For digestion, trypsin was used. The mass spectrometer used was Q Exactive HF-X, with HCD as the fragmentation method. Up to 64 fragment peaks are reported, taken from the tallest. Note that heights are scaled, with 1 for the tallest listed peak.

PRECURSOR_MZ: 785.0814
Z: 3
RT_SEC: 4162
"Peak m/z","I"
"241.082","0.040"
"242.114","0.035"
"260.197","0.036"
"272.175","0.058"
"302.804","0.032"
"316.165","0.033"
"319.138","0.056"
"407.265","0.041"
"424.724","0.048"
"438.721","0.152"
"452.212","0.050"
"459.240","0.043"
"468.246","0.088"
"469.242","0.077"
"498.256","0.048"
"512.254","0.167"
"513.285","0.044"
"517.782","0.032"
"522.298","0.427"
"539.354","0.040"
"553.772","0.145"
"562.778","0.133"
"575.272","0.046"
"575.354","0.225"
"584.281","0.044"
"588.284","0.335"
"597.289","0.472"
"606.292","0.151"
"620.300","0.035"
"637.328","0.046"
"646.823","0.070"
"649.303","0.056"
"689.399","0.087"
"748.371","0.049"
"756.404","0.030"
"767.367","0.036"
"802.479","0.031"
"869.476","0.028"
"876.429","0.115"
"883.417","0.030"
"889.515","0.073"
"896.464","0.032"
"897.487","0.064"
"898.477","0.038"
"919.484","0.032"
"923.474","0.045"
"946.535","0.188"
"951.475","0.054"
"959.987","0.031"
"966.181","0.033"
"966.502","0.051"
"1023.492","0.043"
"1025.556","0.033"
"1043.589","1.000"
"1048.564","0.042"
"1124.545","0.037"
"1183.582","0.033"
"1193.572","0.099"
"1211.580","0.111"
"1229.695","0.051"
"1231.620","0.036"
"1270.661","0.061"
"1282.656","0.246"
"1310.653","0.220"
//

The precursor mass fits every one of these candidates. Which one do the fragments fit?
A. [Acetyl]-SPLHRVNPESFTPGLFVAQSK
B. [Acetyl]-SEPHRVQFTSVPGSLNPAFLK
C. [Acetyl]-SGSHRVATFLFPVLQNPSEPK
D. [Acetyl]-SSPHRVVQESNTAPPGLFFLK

Candidate B, [Acetyl]-SEPHRVQFTSVPGSLNPAFLK. How many b and y ions match? 1 for A, 21 for B, 0 for C and 2 for D.

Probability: 99%
Matched peaks: [(241.08, "b2-H2O"), (242.11, "int(PGS)"), (260.20, "y2"), (316.17, "int(PAF)"), (407.27, "y3"), (438.72, "b7++"), (469.24, "int(PGSLN)"), (512.25, "b8++"), (513.29, "y10-H2O++"), (522.30, "y10++"), (553.77, "b9-H2O++"), (562.78, "b9++"), (575.35, "y5"), (597.29, "b10-H2O++"), (606.29, "b10++"), (646.82, "b11-H2O++"), (649.30, "b5"), (689.40, "y6"), (748.37, "b6"), (767.37, "b14-H2O++"), (802.48, "y7"), (876.43, "b7"), (889.52, "y8"), (946.54, "y9"), (1023.49, "b8"), (1043.59, "y10"), (1124.55, "b9"), (1183.58, "a10"), (1193.57, "b10-H2O"), (1211.58, "b10"), (1229.70, "y12"), (1282.66, "a11"), (1310.65, "b11")]